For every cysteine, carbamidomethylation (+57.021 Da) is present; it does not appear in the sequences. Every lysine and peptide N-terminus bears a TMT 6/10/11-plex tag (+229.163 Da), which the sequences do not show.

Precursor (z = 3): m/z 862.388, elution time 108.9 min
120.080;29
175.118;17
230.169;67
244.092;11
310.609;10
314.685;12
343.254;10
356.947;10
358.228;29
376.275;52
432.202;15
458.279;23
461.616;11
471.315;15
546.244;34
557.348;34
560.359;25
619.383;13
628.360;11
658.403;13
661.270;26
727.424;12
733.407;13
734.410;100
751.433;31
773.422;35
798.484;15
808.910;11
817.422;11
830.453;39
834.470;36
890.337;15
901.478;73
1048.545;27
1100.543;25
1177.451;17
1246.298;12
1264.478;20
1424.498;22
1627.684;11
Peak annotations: 175.118 [y1 +R], 432.202 [y3 +PC], 546.244 [y4 +N], 661.270 [y5 +D], 890.337 [y7 +ND], 1177.451 [y10 +GTE], 1264.478 [y11 +S], 1424.498 [y12 +C], 458.279 [b2 +EV], 557.348 [b3 +V], 773.422 [b5 +TD], 901.478 [b6 +Q], 1048.545 [b7 +F], 244.092 [int(DQ)], 120.080 [F immonium], 230.169 [cleaved tag]
Peptide matches: {"EVVTDQFLCSGTENDDNPCR": 0.99}
Modifications: only the fixed ones; Monoisotopic mass: 2584.1373 Da; Explained intensity: 47%; Cleavages seen: 13 of 19; Neutral mass: 2584.142 Da; Order not fixed by the main ion series: E1-V2, T4-D5, G11-E13, N14-D15, P18-C19

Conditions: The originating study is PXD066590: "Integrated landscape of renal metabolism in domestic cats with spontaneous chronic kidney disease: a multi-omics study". Source species: Felis catus. Sample details: material: kidney cortex. The proteins underwent trypsin digestion. The instrument was Orbitrap Fusion Lumos.